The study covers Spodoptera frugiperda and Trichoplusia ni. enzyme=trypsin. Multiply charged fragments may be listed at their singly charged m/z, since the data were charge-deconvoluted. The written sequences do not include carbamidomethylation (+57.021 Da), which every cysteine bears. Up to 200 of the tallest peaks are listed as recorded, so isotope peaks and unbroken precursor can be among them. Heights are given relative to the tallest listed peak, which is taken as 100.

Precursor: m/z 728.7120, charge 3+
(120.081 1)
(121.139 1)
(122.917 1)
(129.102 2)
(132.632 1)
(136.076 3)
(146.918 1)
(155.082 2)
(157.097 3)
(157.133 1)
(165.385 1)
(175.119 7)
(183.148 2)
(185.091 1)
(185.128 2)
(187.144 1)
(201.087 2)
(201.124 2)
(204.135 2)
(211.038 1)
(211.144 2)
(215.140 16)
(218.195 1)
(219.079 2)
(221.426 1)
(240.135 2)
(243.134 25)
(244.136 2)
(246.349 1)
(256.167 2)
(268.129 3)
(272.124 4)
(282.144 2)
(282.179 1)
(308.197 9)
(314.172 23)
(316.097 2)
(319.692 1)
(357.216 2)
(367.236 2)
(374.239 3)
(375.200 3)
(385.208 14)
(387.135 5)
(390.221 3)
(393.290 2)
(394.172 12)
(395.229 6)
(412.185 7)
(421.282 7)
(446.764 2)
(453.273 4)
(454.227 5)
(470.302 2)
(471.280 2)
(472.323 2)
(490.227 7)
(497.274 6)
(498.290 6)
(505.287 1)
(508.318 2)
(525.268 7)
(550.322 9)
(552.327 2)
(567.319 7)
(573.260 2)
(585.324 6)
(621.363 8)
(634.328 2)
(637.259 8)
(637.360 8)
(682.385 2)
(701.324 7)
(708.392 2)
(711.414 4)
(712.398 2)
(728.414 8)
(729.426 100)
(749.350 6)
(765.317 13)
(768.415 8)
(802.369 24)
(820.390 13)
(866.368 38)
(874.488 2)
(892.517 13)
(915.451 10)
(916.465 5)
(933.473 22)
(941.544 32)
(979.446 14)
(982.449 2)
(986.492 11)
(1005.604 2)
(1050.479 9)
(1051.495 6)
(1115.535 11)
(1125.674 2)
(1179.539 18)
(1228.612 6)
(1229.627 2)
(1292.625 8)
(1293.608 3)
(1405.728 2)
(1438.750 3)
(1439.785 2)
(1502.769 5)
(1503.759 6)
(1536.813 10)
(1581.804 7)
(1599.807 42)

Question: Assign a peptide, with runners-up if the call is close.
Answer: LEAAISPPIIEALTQM[+15.9949]DAER
Confidence in the match: 0.99

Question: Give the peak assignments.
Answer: [(175.119, "y1"), (375.200, "y3"), (490.227, "y4"), (637.259, "y5"), (765.317, "y6"), (866.368, "y7"), (979.446, "y8"), (1050.479, "y9"), (1179.539, "y10"), (1292.625, "y11"), (1405.728, "y12"), (1502.769, "y13"), (1599.807, "y14"), (243.134, "b2"), (314.172, "b3"), (385.208, "b4"), (498.290, "b5"), (585.324, "b6"), (682.385, "b7"), (892.517, "b9"), (1005.604, "b10"), (573.260, "y5-CH4SO"), (701.324, "y6-CH4SO"), (802.369, "y7-CH4SO"), (915.451, "y8-CH4SO"), (986.492, "y9-CH4SO"), (1115.535, "y10-CH4SO"), (1228.612, "y11-CH4SO"), (1438.750, "y13-CH4SO"), (1581.804, "y14-H2O"), (567.319, "b6-H2O"), (874.488, "b9-H2O"), (215.140, "a2"), (357.216, "a4"), (157.097, "internal SP-CO"), (157.133, "internal AI-CO"), (183.148, "internal PI-CO"), (185.091, "internal SP"), (185.128, "internal AI"), (201.087, "internal EA"), (201.124, "internal IS"), (211.144, "internal PI"), (256.167, "internal AAI"), (272.124, "internal EAA"), (282.144, "internal SPP"), (308.197, "internal PPI"), (395.229, "internal ISPP"), (421.282, "internal PPII"), (453.273, "internal PIIE"), (550.322, "internal PPIIE"), (621.363, "internal PPIIEA"), (244.136, "b2+i")]

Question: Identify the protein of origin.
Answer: Conserved oligomeric Golgi complex subunit 7 (LOC113492313, A0A7E5VBA7, Trichoplusia ni), residues 186 to 205.

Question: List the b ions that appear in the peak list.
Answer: b2, b3, b4, b5, b6, b7, b9 and b10.